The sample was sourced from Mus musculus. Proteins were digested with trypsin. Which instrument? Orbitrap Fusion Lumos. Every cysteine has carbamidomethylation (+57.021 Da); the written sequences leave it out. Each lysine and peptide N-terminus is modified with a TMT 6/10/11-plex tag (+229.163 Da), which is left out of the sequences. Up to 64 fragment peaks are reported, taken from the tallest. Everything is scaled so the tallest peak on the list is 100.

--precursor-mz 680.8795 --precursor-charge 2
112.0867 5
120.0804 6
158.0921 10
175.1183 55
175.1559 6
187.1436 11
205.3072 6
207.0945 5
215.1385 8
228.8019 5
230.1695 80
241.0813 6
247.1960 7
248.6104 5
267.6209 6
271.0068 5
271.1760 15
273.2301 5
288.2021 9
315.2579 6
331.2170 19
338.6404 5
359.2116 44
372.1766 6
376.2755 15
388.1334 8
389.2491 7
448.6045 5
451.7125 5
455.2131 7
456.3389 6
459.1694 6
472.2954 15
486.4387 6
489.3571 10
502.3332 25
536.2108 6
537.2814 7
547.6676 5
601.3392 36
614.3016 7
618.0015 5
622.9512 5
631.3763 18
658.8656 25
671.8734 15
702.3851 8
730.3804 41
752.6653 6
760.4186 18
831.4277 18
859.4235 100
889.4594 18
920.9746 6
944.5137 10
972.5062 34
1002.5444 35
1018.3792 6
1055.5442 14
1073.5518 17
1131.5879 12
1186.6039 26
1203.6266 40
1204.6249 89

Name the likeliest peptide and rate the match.
ELEEEITLR, probability 0.99

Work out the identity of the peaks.
112.0867	R-17 immonium
158.0921	y1-17
175.1183	y1
187.1436	internal IT-28
215.1385	internal IT
230.1695	tag ion
271.1760	y2-17
288.2021	y2
331.2170	a1
359.2116	b1
372.1766	internal LEE
388.1334	internal EEE
389.2491	y3
472.2954	b2
502.3332	y4
601.3392	b3
631.3763	y5
671.8734	precursor-18^2+
702.3851	a4
730.3804	b4
760.4186	y6
831.4277	a5
859.4235	b5
889.4594	y7
944.5137	a6
972.5062	b6
1002.5444	y8
1055.5442	b7-18
1073.5518	b7

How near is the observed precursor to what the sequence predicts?
Calculated m/z 680.8797 implies an error of -0.3 ppm.

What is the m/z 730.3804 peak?
m/z 730.3804 is assigned as b4, that is, the first 4 residues (ELEE), charge 1+.

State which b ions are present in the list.
b1, b2, b3, b4, b5, b6 and b7.

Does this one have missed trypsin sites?
None present.